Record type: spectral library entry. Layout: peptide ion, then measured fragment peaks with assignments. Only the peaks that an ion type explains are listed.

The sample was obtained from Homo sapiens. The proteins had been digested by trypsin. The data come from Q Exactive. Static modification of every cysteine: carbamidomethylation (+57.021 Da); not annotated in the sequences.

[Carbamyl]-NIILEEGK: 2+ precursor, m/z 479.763
  129.102(38) <y1-H2O>
  147.112(18) <y1>
  158.056(100) <b1>
  199.180(87) <internal-II-CO>
  204.134(38) <y2>
  227.175(24) <internal-II>
  253.129(9) <b2-H2O>
  271.141(47) <b2>
  315.167(46) <y3-H2O>
  333.175(42) <y3>
  444.206(27) <y4-H2O>
  462.216(34) <y4>
  575.302(89) <y5>
  688.386(63) <y6>
Reliability: good, 90%